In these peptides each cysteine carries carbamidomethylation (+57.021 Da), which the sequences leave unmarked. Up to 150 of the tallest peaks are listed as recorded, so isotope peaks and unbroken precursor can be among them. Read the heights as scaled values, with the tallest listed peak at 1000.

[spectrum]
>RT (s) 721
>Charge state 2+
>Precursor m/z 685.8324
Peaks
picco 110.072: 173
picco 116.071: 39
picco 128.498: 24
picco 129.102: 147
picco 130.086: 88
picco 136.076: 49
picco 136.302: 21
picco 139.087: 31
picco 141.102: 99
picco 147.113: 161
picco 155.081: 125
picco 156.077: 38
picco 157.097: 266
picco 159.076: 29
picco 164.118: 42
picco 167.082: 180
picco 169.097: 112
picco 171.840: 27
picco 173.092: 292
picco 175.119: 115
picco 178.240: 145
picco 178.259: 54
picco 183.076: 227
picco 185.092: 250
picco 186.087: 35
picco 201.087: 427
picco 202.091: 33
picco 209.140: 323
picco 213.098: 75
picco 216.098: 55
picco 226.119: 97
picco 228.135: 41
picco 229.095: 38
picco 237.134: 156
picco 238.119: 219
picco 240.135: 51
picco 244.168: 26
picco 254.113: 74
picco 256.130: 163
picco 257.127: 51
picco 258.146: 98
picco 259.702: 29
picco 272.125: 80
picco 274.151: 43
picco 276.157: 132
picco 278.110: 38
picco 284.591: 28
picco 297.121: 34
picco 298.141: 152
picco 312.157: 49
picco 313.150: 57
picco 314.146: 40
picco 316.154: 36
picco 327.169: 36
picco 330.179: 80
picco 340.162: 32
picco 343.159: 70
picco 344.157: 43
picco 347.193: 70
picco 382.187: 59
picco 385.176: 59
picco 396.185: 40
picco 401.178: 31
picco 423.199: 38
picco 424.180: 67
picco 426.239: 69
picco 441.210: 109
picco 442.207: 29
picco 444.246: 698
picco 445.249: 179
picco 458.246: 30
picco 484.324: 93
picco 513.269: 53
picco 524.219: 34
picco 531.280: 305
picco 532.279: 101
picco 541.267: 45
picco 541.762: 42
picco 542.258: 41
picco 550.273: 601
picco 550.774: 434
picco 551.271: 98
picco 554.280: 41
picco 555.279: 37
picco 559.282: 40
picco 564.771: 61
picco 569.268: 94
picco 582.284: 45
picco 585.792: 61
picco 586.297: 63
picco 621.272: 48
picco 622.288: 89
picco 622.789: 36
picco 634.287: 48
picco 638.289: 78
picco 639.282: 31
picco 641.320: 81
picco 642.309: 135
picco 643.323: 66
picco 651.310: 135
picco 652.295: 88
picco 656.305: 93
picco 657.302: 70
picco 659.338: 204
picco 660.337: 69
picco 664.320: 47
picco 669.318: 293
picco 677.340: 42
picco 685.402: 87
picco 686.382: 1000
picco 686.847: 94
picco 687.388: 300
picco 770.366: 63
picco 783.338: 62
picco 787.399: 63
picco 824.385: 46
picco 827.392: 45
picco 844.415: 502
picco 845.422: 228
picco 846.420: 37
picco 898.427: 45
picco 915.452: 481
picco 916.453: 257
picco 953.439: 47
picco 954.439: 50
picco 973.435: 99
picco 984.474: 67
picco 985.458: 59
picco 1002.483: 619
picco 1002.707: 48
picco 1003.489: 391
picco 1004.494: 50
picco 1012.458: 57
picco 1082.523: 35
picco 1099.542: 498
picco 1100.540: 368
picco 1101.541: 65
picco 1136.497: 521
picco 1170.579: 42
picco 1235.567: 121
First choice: EAAPSAGQQSPAEK
Match confidence: 0.99
Modified residues: none | Chemical formula: C56H91N17O23 | Theoretical neutral mass: 1369.6474 Da | Matched intensity: 63% | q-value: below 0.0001 | Stretches of unproven order: E1-A2
Labelled peaks: 147.11 y1, 276.16 y2, 347.19 y3, 444.25 y4, 531.28 y5, 659.34 y6, 787.40 y7, 844.42 y8, 915.45 y9, 1002.48 y10, 1099.54 y11, 550.27 y11^2, 1170.58 y12, 585.79 y12^2, 201.09 b2, 272.13 b3, 129.10 y1-H2O, 130.09 y1-NH3, 258.15 y2-H2O, 426.24 y4-H2O, 513.27 y5-H2O, 641.32 y6-H2O, 642.31 y6-NH3, 770.37 y7-NH3, 827.39 y8-NH3, 898.43 y9-NH3, 984.47 y10-H2O, 985.46 y10-NH3, 1082.52 y11-NH3, 541.27 y11-H2O^2, 183.08 b2-H2O, 254.11 b3-H2O, 173.09 a2, 141.10 int(AP-CO), 157.10 int(PS-CO), 159.08 int(SA), 167.08 int(PS-H2O), 169.10 int(AP), 185.09 int(PS), 186.09 int(GQ), 216.10 int(QS), 238.12 int(APS-H2O), 240.14 int(AAP), 256.13 int(APS), 257.13 int(QQ), 298.14 int(PAE), 313.15 int(QSP), 314.15 int(GQQ), 327.17 int(AAPS), 344.16 int(QQS), 401.18 int(GQQS), 441.21 int(QQSP), 569.27 int(PSAGQQ), 202.09 b2 iso1, 445.25 y4 iso1, 532.28 y5 iso1, 550.77 y11^2 iso1, 551.27 y11^2 iso2, 586.30 y12^2 iso1, 660.34 y6 iso1, 845.42 y8 iso1, 846.42 y8 iso2, 916.45 y9 iso1, 1003.49 y10 iso1, 1004.49 y10 iso2, 1100.54 y11 iso1, 1101.54 y11 iso2

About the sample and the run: Sample origin: Moorella thermoacetica ATCC 39073. Recorded for this sample: strain: ATCC 39073. The sample was digested using trypsin. Acquired on Orbitrap Fusion Lumos with HCD.